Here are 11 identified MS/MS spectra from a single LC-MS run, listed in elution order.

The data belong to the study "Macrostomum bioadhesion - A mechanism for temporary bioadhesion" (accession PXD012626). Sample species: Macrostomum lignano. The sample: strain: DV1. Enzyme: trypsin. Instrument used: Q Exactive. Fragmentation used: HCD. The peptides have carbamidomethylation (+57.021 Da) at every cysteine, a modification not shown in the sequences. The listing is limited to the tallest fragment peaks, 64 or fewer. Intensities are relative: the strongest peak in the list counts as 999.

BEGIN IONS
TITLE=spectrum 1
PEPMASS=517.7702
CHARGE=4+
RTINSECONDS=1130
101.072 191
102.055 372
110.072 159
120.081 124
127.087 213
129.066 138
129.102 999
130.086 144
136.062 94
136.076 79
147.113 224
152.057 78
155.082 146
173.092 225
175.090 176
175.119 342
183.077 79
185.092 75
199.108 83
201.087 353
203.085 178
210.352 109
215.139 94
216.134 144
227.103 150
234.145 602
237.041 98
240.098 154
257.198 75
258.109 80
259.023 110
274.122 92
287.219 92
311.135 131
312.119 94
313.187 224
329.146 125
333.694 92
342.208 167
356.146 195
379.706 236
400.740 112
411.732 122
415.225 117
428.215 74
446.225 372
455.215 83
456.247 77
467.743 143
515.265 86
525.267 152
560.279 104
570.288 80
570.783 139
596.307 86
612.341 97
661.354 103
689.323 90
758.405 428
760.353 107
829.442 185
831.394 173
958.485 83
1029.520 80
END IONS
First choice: KKPEEVAEQAEAPSKPDSK (very high, 99%)
Modifications: none
Precursor neutral mass: 2067.052 Da
Ion assignments:
101.072 → Imm-Q
102.055 → Imm-E
129.102 → b2^2
130.086 → y1-NH3
147.113 → y1
173.092 → AE-CO internal
175.090 → y3^2
183.077 → AE-H2O internal
185.092 → PS internal
199.108 → PE-CO internal
201.087 → AE internal
216.134 → y2-H2O
227.103 → PE internal
234.145 → y2
240.098 → EQ-H2O internal
257.198 → b2
258.109 → EQ internal
311.135 → AEQ-H2O internal
313.187 → PSK internal
329.146 → AEQ internal
356.146 → PEE internal
379.706 → y7^2
415.225 → y8^2
428.215 → y4-H2O
446.225 → y4
455.215 → PEEV internal
456.247 → b8^2
515.265 → y10^2
525.267 → PSKPD internal
570.288 → y11-H2O^2
570.783 → y11-NH3^2
612.341 → b5
661.354 → y6
758.405 → y7
829.442 → y8
958.485 → y9
1029.520 → y10

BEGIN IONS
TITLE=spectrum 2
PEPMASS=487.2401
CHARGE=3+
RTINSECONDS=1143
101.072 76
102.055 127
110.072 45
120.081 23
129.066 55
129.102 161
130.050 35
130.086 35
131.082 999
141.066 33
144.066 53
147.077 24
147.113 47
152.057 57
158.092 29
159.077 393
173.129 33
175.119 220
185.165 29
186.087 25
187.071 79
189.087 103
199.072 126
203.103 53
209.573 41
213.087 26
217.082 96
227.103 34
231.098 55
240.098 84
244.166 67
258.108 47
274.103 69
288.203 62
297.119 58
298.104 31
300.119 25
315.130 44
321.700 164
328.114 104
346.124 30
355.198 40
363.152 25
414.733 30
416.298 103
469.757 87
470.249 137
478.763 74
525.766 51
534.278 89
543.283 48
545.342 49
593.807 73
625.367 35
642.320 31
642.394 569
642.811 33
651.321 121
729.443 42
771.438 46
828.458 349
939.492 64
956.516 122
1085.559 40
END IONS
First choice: SADTEQGEPEKIR (very high, 99%)
Modifications: none
Precursor neutral mass: 1458.698 Da
Ion assignments:
101.072 → Imm-Q
102.055 → Imm-E
131.082 → a2
141.066 → b2-H2O
158.092 → y1-NH3
159.077 → b2
175.119 → y1
186.087 → QG internal
187.071 → AD internal
189.087 → DT-CO internal
199.072 → DT-H2O internal
203.103 → TE-CO internal
213.087 → TE-H2O internal
217.082 → DT internal
227.103 → EP internal
231.098 → TE internal
240.098 → EQ-H2O internal
258.108 → EQ internal
274.103 → b3
288.203 → y2
297.119 → EQG-H2O internal
315.130 → EQG internal
321.700 → y5^2
328.114 → DTE-H2O internal
346.124 → DTE internal
355.198 → PEK internal
414.733 → y7^2
416.298 → y3
469.757 → y8-H2O^2
470.249 → y8-NH3^2
478.763 → y8^2
534.278 → y9-H2O^2
543.283 → y9^2
545.342 → y4
593.807 → y10^2
625.367 → y5-NH3
642.320 → y11-H2O^2
642.394 → y5
642.811 → y11-NH3^2
651.321 → y11^2
771.438 → y6
828.458 → y7
939.492 → y8-NH3
956.516 → y8
1085.559 → y9

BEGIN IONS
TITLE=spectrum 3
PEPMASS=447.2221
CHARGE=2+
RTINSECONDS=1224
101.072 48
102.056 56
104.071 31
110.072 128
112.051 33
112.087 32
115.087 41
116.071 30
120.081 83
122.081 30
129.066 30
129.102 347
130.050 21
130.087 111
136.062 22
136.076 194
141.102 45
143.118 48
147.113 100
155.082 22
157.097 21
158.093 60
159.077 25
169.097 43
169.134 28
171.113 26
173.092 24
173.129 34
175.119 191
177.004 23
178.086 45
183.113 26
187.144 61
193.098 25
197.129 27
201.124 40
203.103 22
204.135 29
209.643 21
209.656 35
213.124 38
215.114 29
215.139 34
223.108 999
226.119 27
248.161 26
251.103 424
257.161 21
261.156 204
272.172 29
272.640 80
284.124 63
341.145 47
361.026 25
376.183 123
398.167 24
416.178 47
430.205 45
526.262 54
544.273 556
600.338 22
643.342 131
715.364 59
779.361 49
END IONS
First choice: SYVPADGGK (very high, 99%)
Modifications: none
Precursor neutral mass: 892.430 Da
Ion assignments:
129.102 → y1-H2O
130.087 → y1-NH3
136.076 → Imm-Y
141.102 → PA-CO internal
147.113 → y1
169.097 → PA internal
169.134 → VP-CO internal
197.129 → VP internal
204.135 → y2
223.108 → a2
251.103 → b2
261.156 → y3
272.640 → y6^2
284.124 → PAD internal
341.145 → PADG internal
376.183 → y4
398.167 → PADGG internal
526.262 → y6-H2O
544.273 → y6
643.342 → y7

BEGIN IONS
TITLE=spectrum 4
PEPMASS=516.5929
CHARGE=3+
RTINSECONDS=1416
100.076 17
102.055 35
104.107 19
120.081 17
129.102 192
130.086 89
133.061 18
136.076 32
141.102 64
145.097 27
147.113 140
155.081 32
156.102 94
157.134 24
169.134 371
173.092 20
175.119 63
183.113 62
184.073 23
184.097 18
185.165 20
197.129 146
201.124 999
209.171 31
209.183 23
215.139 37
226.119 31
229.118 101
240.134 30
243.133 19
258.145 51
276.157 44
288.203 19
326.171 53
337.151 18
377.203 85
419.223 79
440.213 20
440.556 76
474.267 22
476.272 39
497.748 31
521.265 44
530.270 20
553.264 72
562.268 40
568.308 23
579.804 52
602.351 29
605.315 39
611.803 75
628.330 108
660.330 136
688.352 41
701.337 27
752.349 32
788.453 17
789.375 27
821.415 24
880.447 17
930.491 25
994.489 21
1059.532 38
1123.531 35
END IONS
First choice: DIPVENKM[+15.9949]EVTEK (very high, 99%)
Modifications: oxidation on M8
Precursor neutral mass: 1546.757 Da
Ion assignments:
102.055 → Imm-E
129.102 → y1-H2O
130.086 → y1-NH3
147.113 → y1
169.134 → PV-CO internal
197.129 → PV internal
201.124 → a2
229.118 → b2
258.145 → y2-H2O
276.157 → y2
326.171 → b3
377.203 → y3
440.213 → PVEN internal
440.556 → y11^3
476.272 → y4
497.748 → y8^2
530.270 → y9-CH4SO^2
553.264 → y9-H2O^2
562.268 → y9^2
568.308 → PVENK internal
579.804 → y10-CH4SO^2
605.315 → y5
611.803 → y10^2
628.330 → y11-CH4SO^2
660.330 → y11^2
688.352 → y6-CH4SO
701.337 → b12^2
752.349 → y6
880.447 → y7
930.491 → y8-CH4SO
994.489 → y8
1059.532 → y9-CH4SO
1123.531 → y9

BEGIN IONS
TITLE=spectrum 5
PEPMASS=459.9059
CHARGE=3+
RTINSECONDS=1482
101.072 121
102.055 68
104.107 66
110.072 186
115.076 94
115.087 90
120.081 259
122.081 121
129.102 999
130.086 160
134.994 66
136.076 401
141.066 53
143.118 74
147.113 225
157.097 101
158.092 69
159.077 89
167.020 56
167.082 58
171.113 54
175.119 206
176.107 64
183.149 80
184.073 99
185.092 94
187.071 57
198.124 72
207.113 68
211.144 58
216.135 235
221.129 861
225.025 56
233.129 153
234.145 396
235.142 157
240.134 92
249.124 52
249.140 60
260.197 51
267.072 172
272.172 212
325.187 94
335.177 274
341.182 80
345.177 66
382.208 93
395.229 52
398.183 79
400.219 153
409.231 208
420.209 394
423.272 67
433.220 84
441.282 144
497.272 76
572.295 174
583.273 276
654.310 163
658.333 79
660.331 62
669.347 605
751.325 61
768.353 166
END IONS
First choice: SKPSPLNAYGESK (very high, 99%)
Modifications: none
Precursor neutral mass: 1376.696 Da
Ion assignments:
102.055 → Imm-E
129.102 → y1-H2O
130.086 → y1-NH3
136.076 → Imm-Y
147.113 → y1
157.097 → b3^2
198.124 → b2-H2O
216.135 → b2
234.145 → y2
240.134 → b5-H2O^2
249.140 → b5^2
325.187 → PLN internal
345.177 → y3-H2O
382.208 → b4-H2O
395.229 → PSPL internal
400.219 → b4
420.209 → y4
497.272 → b5
583.273 → y5
654.310 → y6
751.325 → y7-NH3
768.353 → y7

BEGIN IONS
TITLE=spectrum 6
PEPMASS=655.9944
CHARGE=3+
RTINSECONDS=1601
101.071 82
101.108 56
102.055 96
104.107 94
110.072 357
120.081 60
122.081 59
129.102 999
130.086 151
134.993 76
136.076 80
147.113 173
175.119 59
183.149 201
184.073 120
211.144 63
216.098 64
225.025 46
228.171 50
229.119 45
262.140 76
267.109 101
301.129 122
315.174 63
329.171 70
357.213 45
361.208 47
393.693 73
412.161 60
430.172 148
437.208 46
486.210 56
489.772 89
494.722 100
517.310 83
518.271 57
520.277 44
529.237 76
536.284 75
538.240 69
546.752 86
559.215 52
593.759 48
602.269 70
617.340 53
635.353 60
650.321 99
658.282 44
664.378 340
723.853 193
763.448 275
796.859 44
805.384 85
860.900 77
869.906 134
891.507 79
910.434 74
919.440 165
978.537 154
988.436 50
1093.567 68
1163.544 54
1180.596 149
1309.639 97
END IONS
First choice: KVEYHESDSQVFRVDK (very high, 99%)
Modifications: none
Precursor neutral mass: 1964.961 Da
Ion assignments:
101.071 → Imm-Q
101.108 → a1
102.055 → Imm-E
110.072 → Imm-H
120.081 → Imm-F
129.102 → y1-H2O
130.086 → y1-NH3
136.076 → Imm-Y
147.113 → y1
211.144 → b2-NH3
216.098 → SQ internal
228.171 → b2
229.119 → VE internal
262.140 → y2
267.109 → HE internal
301.129 → YH internal
329.171 → b5^2
357.213 → b3
361.208 → y3
393.693 → b6^2
412.161 → EYH-H2O internal
430.172 → EYH internal
437.208 → b7^2
486.210 → b8-NH3^2
489.772 → y8^2
494.722 → b8^2
517.310 → y4
518.271 → FRVD internal
520.277 → b4
529.237 → b9-H2O^2
538.240 → b9^2
559.215 → EYHE internal
593.759 → b10-NH3^2
602.269 → b10^2
650.321 → prec-NH3^3
664.378 → y5
723.853 → y12^2
763.448 → y6
805.384 → y13^2
860.900 → y14-H2O^2
869.906 → y14^2
891.507 → y7
910.434 → b15^2
919.440 → y15^2
978.537 → y8
988.436 → b8
1093.567 → y9
1180.596 → y10
1309.639 → y11

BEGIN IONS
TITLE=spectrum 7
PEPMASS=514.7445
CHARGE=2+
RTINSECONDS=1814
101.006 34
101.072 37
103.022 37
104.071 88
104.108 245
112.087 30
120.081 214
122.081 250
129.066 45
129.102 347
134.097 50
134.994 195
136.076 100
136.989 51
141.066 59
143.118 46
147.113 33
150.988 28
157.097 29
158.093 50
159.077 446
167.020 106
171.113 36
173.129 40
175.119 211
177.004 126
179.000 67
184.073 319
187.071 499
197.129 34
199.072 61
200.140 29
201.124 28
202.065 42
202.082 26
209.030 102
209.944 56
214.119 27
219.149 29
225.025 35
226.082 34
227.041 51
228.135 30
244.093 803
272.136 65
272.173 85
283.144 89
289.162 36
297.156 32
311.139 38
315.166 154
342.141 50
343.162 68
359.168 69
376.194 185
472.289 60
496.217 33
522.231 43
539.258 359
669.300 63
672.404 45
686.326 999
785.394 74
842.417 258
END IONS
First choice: DAGVFYSNR (very high, 99%)
Modifications: none
Precursor neutral mass: 1027.474 Da
Ion assignments:
101.072 → AG-CO internal
112.087 → Imm-R-NH3
120.081 → Imm-F
129.066 → AG internal
129.102 → GV-CO internal
136.076 → Imm-Y
157.097 → GV internal
158.093 → y1-NH3
159.077 → a2
175.119 → y1
184.073 → SN-H2O internal
187.071 → b2
202.082 → SN internal
226.082 → b3-H2O
228.135 → AGV internal
244.093 → b3
272.136 → y2-NH3
283.144 → FY-CO internal
289.162 → y2
311.139 → FY internal
315.166 → a4
343.162 → b4
359.168 → y3-NH3
376.194 → y3
522.231 → y4-NH3
539.258 → y4
669.300 → y5-NH3
686.326 → y5
785.394 → y6
842.417 → y7

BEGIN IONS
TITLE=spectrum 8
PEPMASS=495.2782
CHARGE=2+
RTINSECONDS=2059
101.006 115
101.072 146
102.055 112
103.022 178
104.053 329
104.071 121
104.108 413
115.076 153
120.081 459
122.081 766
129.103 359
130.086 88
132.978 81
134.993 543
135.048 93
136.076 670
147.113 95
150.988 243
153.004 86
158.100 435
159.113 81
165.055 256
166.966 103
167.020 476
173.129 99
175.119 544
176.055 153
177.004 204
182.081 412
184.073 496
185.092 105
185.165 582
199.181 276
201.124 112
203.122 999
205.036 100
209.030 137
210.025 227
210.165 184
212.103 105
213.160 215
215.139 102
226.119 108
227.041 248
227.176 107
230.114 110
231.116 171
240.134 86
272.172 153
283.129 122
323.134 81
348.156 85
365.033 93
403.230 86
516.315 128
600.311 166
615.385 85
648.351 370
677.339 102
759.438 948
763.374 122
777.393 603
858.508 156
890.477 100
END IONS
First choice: MVGSVLVER (very high, 99%)
Modifications: none
Precursor neutral mass: 988.542 Da
Ion assignments:
102.055 → Imm-E
104.053 → Imm-M
175.119 → y1
203.122 → a2
231.116 → b2
403.230 → y3
516.315 → y4
615.385 → y5
759.438 → y7
858.508 → y8

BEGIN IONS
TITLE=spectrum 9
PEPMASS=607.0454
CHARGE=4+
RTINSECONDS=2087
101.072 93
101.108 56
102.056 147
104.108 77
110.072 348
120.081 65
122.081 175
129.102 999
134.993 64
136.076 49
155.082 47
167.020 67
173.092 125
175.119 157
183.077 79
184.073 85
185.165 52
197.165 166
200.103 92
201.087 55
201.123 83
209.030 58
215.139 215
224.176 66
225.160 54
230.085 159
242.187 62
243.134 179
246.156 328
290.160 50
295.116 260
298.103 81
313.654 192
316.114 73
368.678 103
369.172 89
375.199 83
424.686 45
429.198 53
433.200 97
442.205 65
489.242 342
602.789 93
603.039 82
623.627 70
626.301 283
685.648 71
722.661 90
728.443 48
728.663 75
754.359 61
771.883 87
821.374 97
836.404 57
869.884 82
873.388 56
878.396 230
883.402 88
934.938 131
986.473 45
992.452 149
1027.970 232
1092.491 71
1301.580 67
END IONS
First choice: KLEADINAMRGDLDEQHNEAR (very high, 99%)
Modifications: none
Precursor neutral mass: 2424.152 Da
Ion assignments:
101.072 → Imm-Q
101.108 → a1
102.056 → Imm-E
110.072 → Imm-H
173.092 → EA-CO internal
175.119 → y1
183.077 → EA-H2O internal
201.087 → EA internal
215.139 → LE-CO internal
224.176 → b2-H2O
225.160 → b2-NH3
242.187 → b2
243.134 → LE internal
246.156 → y2
298.103 → EAD-H2O internal
313.654 → y5^2
316.114 → EAD internal
368.678 → y6-H2O^2
369.172 → y6-NH3^2
375.199 → y3
429.198 → LEAD internal
433.200 → y7-H2O^2
442.205 → y7^2
489.242 → y4
602.789 → prec-NH3^4
603.039 → prec-NH3^4 13C
623.627 → y16^3
626.301 → y5
685.648 → y18^3
728.663 → y19^3
754.359 → y6
771.883 → b14^2
821.374 → y14^2
836.404 → b15^2
869.884 → y15-NH3^2
878.396 → y15^2
883.402 → y7
934.938 → y16^2
992.452 → y17^2
1027.970 → y18^2
1092.491 → y19^2

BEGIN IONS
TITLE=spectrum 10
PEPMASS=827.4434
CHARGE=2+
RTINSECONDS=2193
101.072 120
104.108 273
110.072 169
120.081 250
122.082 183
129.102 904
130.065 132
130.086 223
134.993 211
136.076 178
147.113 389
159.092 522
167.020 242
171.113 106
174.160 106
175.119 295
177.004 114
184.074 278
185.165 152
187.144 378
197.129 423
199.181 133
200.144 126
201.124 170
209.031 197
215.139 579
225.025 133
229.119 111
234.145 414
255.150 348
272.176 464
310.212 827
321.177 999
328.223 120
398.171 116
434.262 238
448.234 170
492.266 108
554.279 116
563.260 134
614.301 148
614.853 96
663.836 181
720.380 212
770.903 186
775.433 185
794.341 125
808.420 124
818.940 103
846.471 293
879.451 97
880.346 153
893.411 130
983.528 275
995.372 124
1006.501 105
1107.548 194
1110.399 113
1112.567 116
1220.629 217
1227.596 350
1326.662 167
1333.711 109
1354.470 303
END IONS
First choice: ITLVDEHANNLISSK (very high, 99%)
Modifications: none
Precursor neutral mass: 1652.872 Da
Ion assignments:
110.072 → Imm-H
129.102 → y1-H2O
130.086 → y1-NH3
147.113 → y1
187.144 → a2
197.129 → b2-H2O
201.124 → IS internal
215.139 → b2
234.145 → y2
310.212 → b3-H2O
321.177 → y3
328.223 → b3
434.262 → y4
492.266 → y9^2
554.279 → b10^2
614.301 → y11^2
663.836 → y12^2
720.380 → y13^2
770.903 → y14^2
775.433 → y7
808.420 → b7
846.471 → y8
879.451 → b8
983.528 → y9
1107.548 → b10
1112.567 → y10
1220.629 → b11
1227.596 → y11
1326.662 → y12
1333.711 → b12

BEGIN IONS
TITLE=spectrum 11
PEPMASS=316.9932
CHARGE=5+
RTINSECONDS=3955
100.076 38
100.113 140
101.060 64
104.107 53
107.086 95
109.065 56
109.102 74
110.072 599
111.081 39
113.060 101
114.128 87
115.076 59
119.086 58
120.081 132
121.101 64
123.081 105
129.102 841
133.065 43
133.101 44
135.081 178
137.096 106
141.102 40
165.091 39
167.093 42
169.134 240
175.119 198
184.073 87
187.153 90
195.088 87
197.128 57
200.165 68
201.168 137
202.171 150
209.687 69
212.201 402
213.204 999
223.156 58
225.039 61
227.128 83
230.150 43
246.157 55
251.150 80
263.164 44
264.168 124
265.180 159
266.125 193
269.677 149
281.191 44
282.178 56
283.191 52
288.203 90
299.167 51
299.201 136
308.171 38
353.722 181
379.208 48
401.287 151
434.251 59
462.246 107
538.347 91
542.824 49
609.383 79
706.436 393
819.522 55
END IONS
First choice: ATKPVAGHLPAHLIR (very high, 99%)
Modifications: none
Precursor neutral mass: 1579.930 Da
Ion assignments:
110.072 → Imm-H
175.119 → y1
266.125 → AGH internal
269.677 → y4^2
288.203 → y2
308.171 → GHL internal
353.722 → y6^2
379.208 → AGHL internal
401.287 → y3
462.246 → PVAGH internal
538.347 → y4
542.824 → y10^2
609.383 → y5
706.436 → y6
819.522 → y7